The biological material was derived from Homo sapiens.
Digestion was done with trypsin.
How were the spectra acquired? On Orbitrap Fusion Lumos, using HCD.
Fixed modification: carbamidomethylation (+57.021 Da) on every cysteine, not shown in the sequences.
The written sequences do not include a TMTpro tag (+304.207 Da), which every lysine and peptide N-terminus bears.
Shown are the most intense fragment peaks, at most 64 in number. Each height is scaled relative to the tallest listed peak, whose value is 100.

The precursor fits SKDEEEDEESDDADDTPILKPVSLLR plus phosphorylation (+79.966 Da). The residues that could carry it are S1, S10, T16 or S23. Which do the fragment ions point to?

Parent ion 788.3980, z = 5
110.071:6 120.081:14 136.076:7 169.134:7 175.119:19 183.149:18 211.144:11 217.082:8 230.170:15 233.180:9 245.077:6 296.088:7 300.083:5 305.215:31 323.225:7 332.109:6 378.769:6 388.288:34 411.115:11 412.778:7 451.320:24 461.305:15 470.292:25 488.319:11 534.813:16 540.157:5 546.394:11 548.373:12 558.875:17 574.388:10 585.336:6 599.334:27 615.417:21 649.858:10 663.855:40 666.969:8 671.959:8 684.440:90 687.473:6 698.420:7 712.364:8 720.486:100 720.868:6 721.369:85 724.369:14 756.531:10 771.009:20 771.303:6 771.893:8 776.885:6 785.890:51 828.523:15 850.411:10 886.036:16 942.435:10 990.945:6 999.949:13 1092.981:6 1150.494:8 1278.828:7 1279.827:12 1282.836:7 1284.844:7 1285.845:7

Assigned site S10: SKDEEEDEES(ph)DDADDTPILKPVSLLR. Evidence: y11^2 at 771.009, y12^2 at 828.523 and y13^2 at 886.036. Fits S10. Does not fit T16. The site that agrees with b6^2 at 663.855, b7^2 at 721.369 and b8^2 at 785.890 is S10 and not S1. A fit to y8^2 at 615.417, y6 at 684.440 and y10^2 at 720.486 is obtained with S10 and not with S23.

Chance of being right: 99%
Ions assigned:
| m/z | ion |
|---|---|
| 175.119 | y1 |
| 183.149 | internal PI-28 |
| 211.144 | internal PI |
| 217.082 | internal DT |
| 245.077 | internal DE |
| 305.215 | cleaved tag |
| 332.109 | internal DDT |
| 412.778 | b2^2 |
| 470.292 | b3^2 |
| 488.319 | y4 |
| 534.813 | b4^2 |
| 546.394 | internal LK |
| 558.875 | y7^2 |
| 599.334 | b5^2 |
| 615.417 | y8^2 |
| 663.855 | b6^2 |
| 671.959 | y9^2 |
| 684.440 | y6 |
| 712.364 | b7-18^2 |
| 720.486 | y10^2 |
| 721.369 | b7^2 |
| 756.531 | internal PILK |
| 771.009 | y11^2 |
| 776.885 | b8-18^2 |
| 785.890 | b8^2 |
| 828.523 | y12^2 |
| 850.411 | b9^2 |
| 886.036 | y13^2 |
| 942.435 | b11-98^2 |
| 999.949 | b12-98^2 |
| 1092.981 | b14-98^2 |
| 1150.494 | b15-98^2 |